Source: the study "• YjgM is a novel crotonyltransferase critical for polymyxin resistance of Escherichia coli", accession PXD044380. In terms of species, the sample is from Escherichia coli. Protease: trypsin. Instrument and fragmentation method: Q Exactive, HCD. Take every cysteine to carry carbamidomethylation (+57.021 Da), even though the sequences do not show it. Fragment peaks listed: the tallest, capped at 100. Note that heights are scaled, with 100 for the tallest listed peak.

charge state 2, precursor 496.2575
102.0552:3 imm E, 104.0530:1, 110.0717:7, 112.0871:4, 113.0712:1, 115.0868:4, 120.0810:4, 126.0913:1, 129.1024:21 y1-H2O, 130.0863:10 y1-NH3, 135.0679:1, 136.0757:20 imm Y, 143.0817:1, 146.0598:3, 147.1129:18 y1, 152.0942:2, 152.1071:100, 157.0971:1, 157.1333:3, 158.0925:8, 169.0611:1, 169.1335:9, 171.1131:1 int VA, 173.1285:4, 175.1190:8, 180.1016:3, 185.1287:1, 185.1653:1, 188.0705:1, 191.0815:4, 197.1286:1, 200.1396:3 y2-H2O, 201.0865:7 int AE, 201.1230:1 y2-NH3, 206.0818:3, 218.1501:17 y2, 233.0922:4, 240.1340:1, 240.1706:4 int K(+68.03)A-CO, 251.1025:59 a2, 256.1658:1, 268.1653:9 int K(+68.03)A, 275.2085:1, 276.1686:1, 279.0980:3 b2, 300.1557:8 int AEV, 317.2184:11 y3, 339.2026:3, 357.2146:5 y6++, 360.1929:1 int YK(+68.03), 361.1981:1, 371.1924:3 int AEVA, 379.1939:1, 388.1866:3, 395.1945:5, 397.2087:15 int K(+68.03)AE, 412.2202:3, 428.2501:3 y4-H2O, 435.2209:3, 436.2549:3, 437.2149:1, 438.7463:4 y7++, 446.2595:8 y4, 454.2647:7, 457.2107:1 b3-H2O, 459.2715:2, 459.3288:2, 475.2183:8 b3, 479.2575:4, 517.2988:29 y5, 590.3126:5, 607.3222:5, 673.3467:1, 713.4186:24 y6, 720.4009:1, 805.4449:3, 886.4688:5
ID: DYK(+68.03)AEVAK
Certainty: very high
Molecular formula: C45H70N10O15
Monoisotopic mass: 990.5022 Da
Error: -1.8 ppm
Explained intensity: 55%
Bond coverage: 7 of 7
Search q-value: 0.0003
Protein's organism: Escherichia coli
Residues whose order the peaks leave open: none